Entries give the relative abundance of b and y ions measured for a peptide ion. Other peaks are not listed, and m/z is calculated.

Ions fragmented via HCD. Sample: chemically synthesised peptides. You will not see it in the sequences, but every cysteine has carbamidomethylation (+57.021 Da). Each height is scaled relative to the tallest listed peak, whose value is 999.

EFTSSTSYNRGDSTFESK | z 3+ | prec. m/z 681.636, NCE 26
mass=147.113; ab=30; assignment=y1
mass=234.145; ab=110; assignment=y2
mass=277.118; ab=160; assignment=b2
mass=378.166; ab=30; assignment=b3
mass=510.256; ab=20; assignment=y4
mass=513.746; ab=20; assignment=y9²⁺
mass=570.768; ab=80; assignment=y10²⁺
mass=652.299; ab=190; assignment=y11²⁺
mass=695.815; ab=559; assignment=y12²⁺
mass=698.336; ab=50; assignment=y6
mass=746.339; ab=829; assignment=y13²⁺
mass=789.855; ab=939; assignment=y14²⁺
mass=833.371; ab=959; assignment=y15²⁺
mass=870.384; ab=30; assignment=y8
mass=883.895; ab=999; assignment=y16²⁺
mass=957.429; ab=30; assignment=y17²⁺

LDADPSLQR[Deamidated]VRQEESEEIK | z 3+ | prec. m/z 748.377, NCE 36
mass=147.113; ab=280; assignment=y1
mass=229.118; ab=999; assignment=b2
mass=260.197; ab=380; assignment=y2
mass=300.155; ab=190; assignment=b3
mass=389.239; ab=80; assignment=y3
mass=415.182; ab=180; assignment=b4
mass=518.282; ab=40; assignment=y4
mass=574.283; ab=30; assignment=y9²⁺
mass=605.314; ab=110; assignment=y5
mass=623.817; ab=50; assignment=y10²⁺
mass=702.360; ab=40; assignment=y11²⁺
mass=712.351; ab=60; assignment=b7
mass=734.357; ab=60; assignment=y6
mass=766.389; ab=80; assignment=y12²⁺
mass=822.931; ab=100; assignment=y13²⁺
mass=863.399; ab=20; assignment=y7
mass=866.447; ab=130; assignment=y14²⁺
mass=914.974; ab=490; assignment=y15²⁺
mass=972.487; ab=30; assignment=y16²⁺
mass=991.458; ab=20; assignment=y8
mass=1008.006; ab=30; assignment=y17²⁺
mass=1065.519; ab=40; assignment=y18²⁺
mass=1096.563; ab=10; assignment=b10
mass=1147.559; ab=50; assignment=y9
mass=1246.627; ab=50; assignment=y10

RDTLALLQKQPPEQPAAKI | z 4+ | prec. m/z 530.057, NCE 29
mass=132.102; ab=10; assignment=y1
mass=250.166; ab=330; assignment=y5²⁺
mass=260.197; ab=110; assignment=y2
mass=279.156; ab=40; assignment=b5²⁺
mass=331.234; ab=80; assignment=y3
mass=335.698; ab=50; assignment=b6²⁺
mass=373.183; ab=40; assignment=b3
mass=389.900; ab=20; assignment=b10³⁺
mass=392.240; ab=70; assignment=b7²⁺
mass=402.271; ab=70; assignment=y4
mass=475.769; ab=80; assignment=y9²⁺
mass=486.267; ab=150; assignment=b4
mass=499.324; ab=999; assignment=y5
mass=540.302; ab=20; assignment=b14³⁺
mass=557.304; ab=589; assignment=b5
mass=584.346; ab=450; assignment=b10²⁺
mass=603.846; ab=60; assignment=y11²⁺
mass=627.382; ab=40; assignment=y6
mass=632.872; ab=90; assignment=b11²⁺
mass=667.875; ab=80; assignment=y12²⁺
mass=670.388; ab=789; assignment=b6
mass=681.399; ab=10; assignment=b12²⁺
mass=724.417; ab=100; assignment=y13²⁺
mass=745.920; ab=340; assignment=b13²⁺
mass=756.425; ab=30; assignment=y7
mass=780.959; ab=20; assignment=y14²⁺
mass=783.472; ab=180; assignment=b7
mass=809.949; ab=140; assignment=b14²⁺
mass=853.478; ab=30; assignment=y8
mass=911.531; ab=130; assignment=b8
mass=950.531; ab=140; assignment=y9
mass=1039.626; ab=60; assignment=b9
mass=1167.684; ab=50; assignment=b10

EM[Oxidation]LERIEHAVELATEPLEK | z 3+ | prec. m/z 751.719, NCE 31
mass=147.113; ab=100; assignment=y1
mass=276.155; ab=190; assignment=y2
mass=277.085; ab=290; assignment=b2
mass=390.169; ab=60; assignment=b3
mass=486.292; ab=969; assignment=y4
mass=527.753; ab=120; assignment=b8²⁺
mass=615.335; ab=100; assignment=y5
mass=677.327; ab=100; assignment=b11²⁺
mass=716.383; ab=509; assignment=y6
mass=733.380; ab=100; assignment=y13²⁺
mass=787.420; ab=999; assignment=y7
mass=867.973; ab=180; assignment=y15²⁺
mass=900.504; ab=739; assignment=y8
mass=932.494; ab=90; assignment=y16²⁺
mass=989.036; ab=270; assignment=y17²⁺
mass=1029.546; ab=240; assignment=y9
mass=1128.615; ab=100; assignment=y10

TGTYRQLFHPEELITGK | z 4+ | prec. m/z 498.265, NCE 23
mass=147.113; ab=10; assignment=y1
mass=159.076; ab=120; assignment=b2
mass=204.134; ab=20; assignment=y2
mass=209.637; ab=10; assignment=y4²⁺
mass=305.182; ab=70; assignment=y3
mass=418.266; ab=30; assignment=y4
mass=443.748; ab=380; assignment=y8²⁺
mass=531.350; ab=10; assignment=y5
mass=552.783; ab=60; assignment=b9²⁺
mass=577.646; ab=150; assignment=y14³⁺
mass=585.811; ab=30; assignment=y10²⁺
mass=611.328; ab=709; assignment=y15³⁺
mass=630.335; ab=999; assignment=y16³⁺
mass=660.393; ab=30; assignment=y6
mass=730.352; ab=70; assignment=b12²⁺
mass=786.894; ab=120; assignment=b13²⁺
mass=789.435; ab=10; assignment=y7
mass=843.436; ab=20; assignment=b14²⁺
mass=886.488; ab=60; assignment=y8
mass=967.500; ab=30; assignment=b8

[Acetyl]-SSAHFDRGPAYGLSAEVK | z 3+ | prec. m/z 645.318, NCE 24
mass=147.113; ab=150; assignment=y1
mass=246.181; ab=539; assignment=y2
mass=288.119; ab=20; assignment=b3
mass=422.191; ab=60; assignment=b7²⁺
mass=425.178; ab=160; assignment=b4
mass=450.702; ab=20; assignment=b8²⁺
mass=499.228; ab=20; assignment=b9²⁺
mass=533.293; ab=20; assignment=y5
mass=534.747; ab=190; assignment=b10²⁺
mass=616.278; ab=130; assignment=b11²⁺
mass=624.341; ab=80; assignment=y12²⁺
mass=681.854; ab=150; assignment=y13²⁺
mass=701.331; ab=100; assignment=b13²⁺
mass=703.398; ab=130; assignment=y7
mass=744.847; ab=90; assignment=b14²⁺
mass=755.388; ab=430; assignment=y14²⁺
mass=780.365; ab=120; assignment=b15²⁺
mass=823.918; ab=400; assignment=y15²⁺
mass=844.887; ab=999; assignment=b16²⁺
mass=859.436; ab=60; assignment=y16²⁺
mass=866.462; ab=30; assignment=y8
mass=894.421; ab=130; assignment=b17²⁺
mass=902.952; ab=50; assignment=y17²⁺
mass=1091.573; ab=20; assignment=y11

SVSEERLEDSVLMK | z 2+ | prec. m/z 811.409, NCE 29
mass=147.113; ab=689; assignment=y1
mass=187.108; ab=110; assignment=b2
mass=278.153; ab=959; assignment=y2
mass=391.237; ab=480; assignment=y3
mass=566.759; ab=110; assignment=b10²⁺
mass=577.338; ab=649; assignment=y5
mass=610.321; ab=200; assignment=y10²⁺
mass=692.365; ab=100; assignment=y6
mass=821.407; ab=100; assignment=y7
mass=930.453; ab=80; assignment=b8
mass=1045.480; ab=829; assignment=b9
mass=1132.512; ab=380; assignment=b10
mass=1231.580; ab=999; assignment=b11
mass=1344.664; ab=969; assignment=b12
mass=1475.705; ab=320; assignment=b13

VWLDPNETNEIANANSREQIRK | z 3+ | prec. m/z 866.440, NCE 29
mass=286.155; ab=380; assignment=b2
mass=399.239; ab=40; assignment=b3
mass=514.266; ab=50; assignment=b4
mass=643.850; ab=20; assignment=y11²⁺
mass=700.392; ab=20; assignment=y12²⁺
mass=821.935; ab=30; assignment=y14²⁺
mass=872.458; ab=60; assignment=y15²⁺
mass=936.980; ab=20; assignment=y16²⁺
mass=994.001; ab=50; assignment=y17²⁺
mass=1042.528; ab=999; assignment=y18²⁺
mass=1100.041; ab=360; assignment=y19²⁺
mass=1156.583; ab=450; assignment=y20²⁺
mass=1249.623; ab=20; assignment=y21²⁺

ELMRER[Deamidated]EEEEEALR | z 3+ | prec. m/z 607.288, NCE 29
mass=175.119; ab=340; assignment=y1
mass=243.134; ab=150; assignment=b2
mass=288.203; ab=230; assignment=y2
mass=359.240; ab=559; assignment=y3
mass=488.283; ab=889; assignment=y4
mass=581.273; ab=170; assignment=y9²⁺
mass=617.325; ab=999; assignment=y5
mass=659.318; ab=60; assignment=b5
mass=723.845; ab=130; assignment=y11²⁺
mass=746.368; ab=769; assignment=y6
mass=789.365; ab=509; assignment=y12²⁺
mass=875.411; ab=450; assignment=y7
mass=1004.453; ab=280; assignment=y8

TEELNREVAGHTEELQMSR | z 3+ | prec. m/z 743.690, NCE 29
mass=231.098; ab=100; assignment=b2
mass=521.250; ab=130; assignment=y4
mass=565.767; ab=340; assignment=y9²⁺
mass=618.802; ab=599; assignment=b11²⁺
mass=634.334; ab=370; assignment=y5
mass=669.326; ab=490; assignment=b12²⁺
mass=743.851; ab=609; assignment=y13²⁺
mass=763.377; ab=290; assignment=y6
mass=798.368; ab=470; assignment=b14²⁺
mass=854.910; ab=180; assignment=b15²⁺
mass=892.419; ab=609; assignment=y7
mass=993.467; ab=999; assignment=y8
mass=999.987; ab=360; assignment=y17²⁺
mass=1042.516; ab=170; assignment=b9
mass=1099.538; ab=539; assignment=b10